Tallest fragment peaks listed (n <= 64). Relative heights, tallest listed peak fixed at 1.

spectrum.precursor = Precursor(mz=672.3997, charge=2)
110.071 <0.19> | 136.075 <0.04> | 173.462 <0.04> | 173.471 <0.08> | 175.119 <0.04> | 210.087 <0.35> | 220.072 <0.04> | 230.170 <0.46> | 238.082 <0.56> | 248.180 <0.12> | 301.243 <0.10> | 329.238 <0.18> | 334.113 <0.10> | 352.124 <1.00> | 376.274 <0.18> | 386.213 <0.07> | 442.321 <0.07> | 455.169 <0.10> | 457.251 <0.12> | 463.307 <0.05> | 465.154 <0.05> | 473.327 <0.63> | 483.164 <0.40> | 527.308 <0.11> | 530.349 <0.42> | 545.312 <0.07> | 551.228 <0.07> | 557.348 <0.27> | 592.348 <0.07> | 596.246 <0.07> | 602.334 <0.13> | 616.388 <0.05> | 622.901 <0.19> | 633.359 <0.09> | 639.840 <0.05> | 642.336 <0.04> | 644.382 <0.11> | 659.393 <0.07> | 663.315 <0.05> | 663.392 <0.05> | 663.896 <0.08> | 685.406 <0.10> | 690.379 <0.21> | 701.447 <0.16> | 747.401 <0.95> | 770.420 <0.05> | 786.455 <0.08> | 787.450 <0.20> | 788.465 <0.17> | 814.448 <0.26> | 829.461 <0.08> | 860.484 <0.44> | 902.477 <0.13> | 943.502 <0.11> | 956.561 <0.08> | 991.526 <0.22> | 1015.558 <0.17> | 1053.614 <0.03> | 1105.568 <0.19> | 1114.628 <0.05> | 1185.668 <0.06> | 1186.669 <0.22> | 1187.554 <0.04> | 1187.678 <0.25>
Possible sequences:
1. [TMT6plex]-VIDQEPGK[TMT6plex], probability 98%
Modified residues: a TMT 6/10/11-plex tag on the N-terminus and a TMT 6/10/11-plex tag on K8 | Formula: C54[13C]8H104N12[15N]2O18 | Theoretical neutral mass: 1342.7862 Da | Precursor mass error: -1.0 ppm | Explained intensity: 26% | Backbone bonds with an ion: 6 of 7 | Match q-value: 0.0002 | Source protein: Ubiquitin carboxyl-terminal hydrolase-like protein (CTHT_0026420, G0S6J3) | Residues: 2501-2508 | Species: Chaetomium thermophilum | Precursor neutral mass: 1342.785 Da
Explained peaks:
  376.274 y1
  530.349 y3
  659.393 y4
  787.450 y5
  902.477 y6
  1015.558 y7
  329.238 b1
  442.321 b2
  557.348 b3
  685.406 b4
  814.448 b5
  770.420 y5-NH3
  301.243 a1
  786.455 a5
  663.392 p-H2O 2+
  230.170 tag ion
  663.896 p-H2O 2+ 13C

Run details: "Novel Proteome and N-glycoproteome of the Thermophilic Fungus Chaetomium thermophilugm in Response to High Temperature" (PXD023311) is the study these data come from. Sample origin: Thermochaetoides thermophila. The sample: strain: CGMCC 3.17990; material: mycelium; medium: CCM medium; time: 3 days growth; temperature: 30, 50 and 55 °C mixed in one TMT set; fraction: 10. Digestion protease: trypsin. MS instrument: Q Exactive Plus | fragmentation: HCD.